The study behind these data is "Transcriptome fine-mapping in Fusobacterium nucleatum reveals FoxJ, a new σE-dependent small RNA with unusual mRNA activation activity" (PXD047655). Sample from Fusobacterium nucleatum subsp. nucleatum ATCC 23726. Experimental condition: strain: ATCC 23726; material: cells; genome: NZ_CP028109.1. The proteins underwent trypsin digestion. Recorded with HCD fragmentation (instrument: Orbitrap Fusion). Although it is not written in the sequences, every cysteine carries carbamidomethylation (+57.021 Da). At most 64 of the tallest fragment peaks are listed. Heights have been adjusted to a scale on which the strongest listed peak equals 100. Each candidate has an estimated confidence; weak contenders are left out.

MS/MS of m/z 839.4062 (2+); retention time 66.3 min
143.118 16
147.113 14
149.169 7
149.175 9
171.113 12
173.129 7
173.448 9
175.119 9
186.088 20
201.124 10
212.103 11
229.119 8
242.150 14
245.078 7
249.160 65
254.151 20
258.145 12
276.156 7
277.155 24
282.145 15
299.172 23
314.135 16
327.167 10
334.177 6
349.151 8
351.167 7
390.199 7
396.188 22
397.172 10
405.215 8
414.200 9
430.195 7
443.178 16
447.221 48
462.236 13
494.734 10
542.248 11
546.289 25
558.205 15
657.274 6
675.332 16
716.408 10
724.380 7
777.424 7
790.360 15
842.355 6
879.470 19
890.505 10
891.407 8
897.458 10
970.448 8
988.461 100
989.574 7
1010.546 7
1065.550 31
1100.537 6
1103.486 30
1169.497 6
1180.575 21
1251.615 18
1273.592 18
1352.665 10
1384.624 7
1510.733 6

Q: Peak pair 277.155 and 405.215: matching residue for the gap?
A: The distance between the peaks is 128.060, which fits the residue mass of glutamine (Q), 128.059.

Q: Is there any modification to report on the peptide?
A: Yes, it is modified: deamidation on N9.

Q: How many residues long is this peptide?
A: 15 amino acid residues.

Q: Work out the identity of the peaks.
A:
147.113 y1
276.156 y2
390.199 y3
447.221 y4
546.289 y5
675.332 y6
790.360 y7
891.407 y8
988.461 y9
494.734 y9^2
1103.486 y10
1273.592 y12
277.155 b2
405.215 b3
462.236 b4
258.145 y2-H2O
430.195 y4-NH3
970.448 y9-H2O
249.160 a2
143.118 int GI-CO
171.113 int GI
186.088 int QG
201.124 int ID-CO
229.119 int ID
242.150 int LQ
245.078 int N[+0.9840]E
299.172 int LQG
314.135 int DPT
414.200 int QGID
443.178 int PTN[+0.9840]E
542.248 int PTN[+0.9840]EV

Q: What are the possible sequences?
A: YLQGIDPTN[+0.9840]EVGNEK
Confidence: high, 99%

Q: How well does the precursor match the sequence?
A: Computed m/z 839.4019, giving +5.1 ppm error.

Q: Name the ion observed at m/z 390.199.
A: The signal at m/z 390.199 is annotated y3: the last 3 residues (NEK), charge 1+.

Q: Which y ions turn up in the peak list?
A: y1, y2, y3, y4, y5, y6, y7, y8, y9, y10 and y12.